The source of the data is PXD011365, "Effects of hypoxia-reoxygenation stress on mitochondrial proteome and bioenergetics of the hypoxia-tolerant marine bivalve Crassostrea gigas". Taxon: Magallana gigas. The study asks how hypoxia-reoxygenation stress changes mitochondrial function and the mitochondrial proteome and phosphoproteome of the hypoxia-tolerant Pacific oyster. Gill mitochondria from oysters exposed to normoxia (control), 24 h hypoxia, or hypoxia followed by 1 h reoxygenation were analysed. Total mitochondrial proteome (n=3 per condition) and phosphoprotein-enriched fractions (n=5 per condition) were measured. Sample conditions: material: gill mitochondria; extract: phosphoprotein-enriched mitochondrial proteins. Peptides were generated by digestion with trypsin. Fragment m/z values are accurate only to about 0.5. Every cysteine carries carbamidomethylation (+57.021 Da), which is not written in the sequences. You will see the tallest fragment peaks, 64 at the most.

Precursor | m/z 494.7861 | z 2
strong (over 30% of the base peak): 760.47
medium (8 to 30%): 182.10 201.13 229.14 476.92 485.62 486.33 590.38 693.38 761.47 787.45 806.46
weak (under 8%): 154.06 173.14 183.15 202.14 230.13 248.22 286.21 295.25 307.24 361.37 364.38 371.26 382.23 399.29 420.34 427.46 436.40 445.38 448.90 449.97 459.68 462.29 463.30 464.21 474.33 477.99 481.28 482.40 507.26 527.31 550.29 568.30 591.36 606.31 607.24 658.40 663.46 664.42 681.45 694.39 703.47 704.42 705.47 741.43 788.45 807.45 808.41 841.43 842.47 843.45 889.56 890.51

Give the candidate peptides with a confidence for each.
1. VEGLQTLTK: 0.99

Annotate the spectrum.
y2 248.22, y4 462.29, y5 590.38, y6 703.47, y7 760.47, y8 889.56, b2 229.14, b3 286.21, b4 399.29, b5 527.31, b7 741.43, a2 201.13, p-H2O++ 485.62, y5 isotope 591.36, y7 isotope 761.47, y8 isotope 890.51

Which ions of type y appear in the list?
y2, y4, y5, y6, y7 and y8.

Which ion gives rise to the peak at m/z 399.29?
The signal at m/z 399.29 corresponds to b4, namely the first 4 residues (VEGL), charge 1+.